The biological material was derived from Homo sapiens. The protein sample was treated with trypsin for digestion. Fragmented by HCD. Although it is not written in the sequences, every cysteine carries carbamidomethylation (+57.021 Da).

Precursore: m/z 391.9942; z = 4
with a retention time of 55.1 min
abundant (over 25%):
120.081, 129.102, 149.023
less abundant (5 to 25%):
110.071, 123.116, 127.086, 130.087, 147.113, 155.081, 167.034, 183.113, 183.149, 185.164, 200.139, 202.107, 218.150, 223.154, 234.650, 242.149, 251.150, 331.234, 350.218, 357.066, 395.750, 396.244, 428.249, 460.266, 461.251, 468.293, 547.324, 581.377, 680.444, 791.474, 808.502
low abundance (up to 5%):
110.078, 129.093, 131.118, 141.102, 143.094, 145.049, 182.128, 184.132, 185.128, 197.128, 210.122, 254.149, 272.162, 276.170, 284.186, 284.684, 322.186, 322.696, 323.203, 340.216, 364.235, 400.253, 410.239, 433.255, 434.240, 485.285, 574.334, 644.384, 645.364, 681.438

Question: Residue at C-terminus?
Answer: Lysine, symbol K.

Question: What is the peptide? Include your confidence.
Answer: FKLTGPIQVIHLAK (0.99)

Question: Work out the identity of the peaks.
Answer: 110.071 immonium H, 120.081 immonium F, 129.102 y1-H2O+, 130.087 y1-NH3+, 147.113 y1+, 200.139 y2-H2O+, 218.150 y2+, 234.650 y4++, 254.149 int. LTG-H2O, 272.162 int. LTG, 276.170 b2+, 322.186 int. HLA, 322.696 b6++, 323.203 y12++++, 331.234 y3+, 340.216 y9+++, 350.218 int. VIH, 364.235 int. IHL, 396.244 y7-NH3++, 400.253 int. KLTG, 468.293 y4+, 547.324 b5+, 581.377 y5+, 680.444 y6+, 791.474 y7-NH3+, 808.502 y7+